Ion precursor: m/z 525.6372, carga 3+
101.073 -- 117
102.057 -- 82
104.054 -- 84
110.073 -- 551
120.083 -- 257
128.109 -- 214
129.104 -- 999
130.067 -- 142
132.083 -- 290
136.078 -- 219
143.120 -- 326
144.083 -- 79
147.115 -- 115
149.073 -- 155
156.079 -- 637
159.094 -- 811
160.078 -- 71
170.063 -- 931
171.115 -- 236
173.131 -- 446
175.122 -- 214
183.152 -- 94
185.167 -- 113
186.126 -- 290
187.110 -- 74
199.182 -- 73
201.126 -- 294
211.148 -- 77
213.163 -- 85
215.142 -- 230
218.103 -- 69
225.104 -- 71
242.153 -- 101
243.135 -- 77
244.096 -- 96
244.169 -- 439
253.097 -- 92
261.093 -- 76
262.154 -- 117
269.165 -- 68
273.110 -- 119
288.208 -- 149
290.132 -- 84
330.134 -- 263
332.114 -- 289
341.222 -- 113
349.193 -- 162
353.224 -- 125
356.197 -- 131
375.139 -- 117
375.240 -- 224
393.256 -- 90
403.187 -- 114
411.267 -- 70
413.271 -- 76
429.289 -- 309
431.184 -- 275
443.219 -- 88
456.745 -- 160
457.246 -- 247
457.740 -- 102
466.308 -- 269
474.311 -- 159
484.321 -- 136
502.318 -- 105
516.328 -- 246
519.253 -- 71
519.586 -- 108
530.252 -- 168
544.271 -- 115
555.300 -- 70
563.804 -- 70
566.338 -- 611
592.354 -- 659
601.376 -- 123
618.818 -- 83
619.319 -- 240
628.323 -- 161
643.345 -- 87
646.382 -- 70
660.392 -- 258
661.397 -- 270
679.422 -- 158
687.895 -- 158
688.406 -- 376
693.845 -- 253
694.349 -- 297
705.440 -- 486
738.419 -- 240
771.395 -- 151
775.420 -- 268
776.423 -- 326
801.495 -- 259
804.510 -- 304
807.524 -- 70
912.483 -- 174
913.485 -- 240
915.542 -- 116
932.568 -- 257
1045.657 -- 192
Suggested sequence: VTDDVLQVIYGKPK
How sure: 0.99
Next best: none
Modifications: none
Formula: C72H119N17O22
Mass error: +11.5 ppm
Explained intensity: 36%
Bond coverage: 11 of 13
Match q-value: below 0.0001
From protein: ATP-dependent helicase/deoxyribonuclease subunit B (addB, A0AAW8RCI4)
Location: 894-907
Protein's organism: Carnobacterium divergens
Residues the ladder does not order: G11-K12
Assigned peaks: 129.104 y(1)-H2O+ | 592.354 y(5)+ | 705.440 y(6)+ | 173.131 a(2)+ | 244.169 y(2)+ | 688.406 y(6)-NH3+ | 429.289 y(4)+ | 804.510 y(7)+ | 201.126 b(2)+ | 332.114 internal TDD | 431.184 b(4)+ | 330.134 internal DDV | 932.568 y(8)+ | 738.419 y(13)++ | 136.078 Imm-Y | 1045.657 y(9)+ | 530.252 b(5)+ | 349.193 internal YGK | 687.895 y(12)++ | 771.395 b(7)+ | 353.224 y(6)++ | 101.073 Imm-Q | 915.542 y(8)-NH3+ | 147.115 y(1)+ | 403.187 a(4)+ | 341.222 internal VLQ | 443.219 internal DDVL | 643.345 b(6)+

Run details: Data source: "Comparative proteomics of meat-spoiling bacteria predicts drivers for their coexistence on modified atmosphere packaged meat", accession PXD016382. The sample: material: bacterial cells; medium: meat simulation medium; time: exponential growth phase. For digestion, trypsin was used. Instrument: Q Exactive HF-X, HCD.